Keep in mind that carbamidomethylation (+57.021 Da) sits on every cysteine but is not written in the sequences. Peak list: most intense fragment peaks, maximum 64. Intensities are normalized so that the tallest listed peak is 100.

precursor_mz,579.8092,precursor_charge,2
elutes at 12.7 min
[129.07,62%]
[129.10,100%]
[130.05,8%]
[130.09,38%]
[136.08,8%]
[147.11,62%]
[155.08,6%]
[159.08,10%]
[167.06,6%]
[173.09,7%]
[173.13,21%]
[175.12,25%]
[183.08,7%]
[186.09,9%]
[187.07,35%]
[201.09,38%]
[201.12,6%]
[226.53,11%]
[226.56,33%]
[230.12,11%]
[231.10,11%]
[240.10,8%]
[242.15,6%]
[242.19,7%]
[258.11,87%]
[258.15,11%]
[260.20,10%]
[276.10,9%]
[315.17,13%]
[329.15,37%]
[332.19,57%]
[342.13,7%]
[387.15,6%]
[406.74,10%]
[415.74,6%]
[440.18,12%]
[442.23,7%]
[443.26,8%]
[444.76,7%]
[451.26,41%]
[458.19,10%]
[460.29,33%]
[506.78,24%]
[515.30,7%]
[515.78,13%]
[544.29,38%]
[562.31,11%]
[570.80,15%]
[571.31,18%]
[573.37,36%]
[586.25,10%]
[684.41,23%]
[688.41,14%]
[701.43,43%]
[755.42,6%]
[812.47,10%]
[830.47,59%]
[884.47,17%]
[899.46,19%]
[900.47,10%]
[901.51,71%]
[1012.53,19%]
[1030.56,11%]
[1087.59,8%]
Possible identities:
- AGEAEQLKGQK (99%)
Modifications: none; Mass error: -0.2 ppm; Explained intensity: 80%; Bonds covered: 9 of 10; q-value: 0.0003; Source protein: ABC transporter substrate-binding protein (CBS1_04840, A0ABX5QRL8); Location: 299-309; Organism: Fervidobacterium changbaicum; Observed mass: 1157.604 Da; Specificity: one end was not made by the enzyme; Order not fixed by the main ion series: G9-Q10
Peak labels: 129.07 b2 | 129.10 y1-18 | 130.09 y1-17 | 147.11 y1 | 159.08 internal GE-28 | 173.09 internal EA-28 | 183.08 internal EA-18 | 186.09 internal GQ | 187.07 internal GE | 201.09 internal EA | 230.12 a3 | 240.10 b3-18 | 242.15 internal QL | 242.19 internal LK | 258.11 b3 | 258.15 y2-17 | 315.17 y3-17 | 329.15 b4 | 332.19 y3 | 387.15 internal GEAE | 406.74 y7-18^2 | 415.74 y7^2 | 440.18 b5-18 | 442.23 internal AEQL | 443.26 y4-17 | 451.26 y8^2 | 458.19 b5 | 460.29 y4 | 506.78 y9-18^2 | 515.78 y9^2 | 544.29 y10^2 | 570.80 prec-18^2 | 571.31 prec-18^2+i | 573.37 y5 | 586.25 b6 | 684.41 y6-17 | 701.43 y6 | 812.47 y7-18 | 830.47 y7 | 901.51 y8 | 1030.56 y9 | 1087.59 y10

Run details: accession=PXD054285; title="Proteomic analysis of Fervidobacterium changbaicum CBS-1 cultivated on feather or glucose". Sample organism: Fervidobacterium changbaicum. Recorded for this sample: strain: CBS-1; genome: CP026721. Peptides were generated by digestion with trypsin. Acquired on Orbitrap Exploris 480.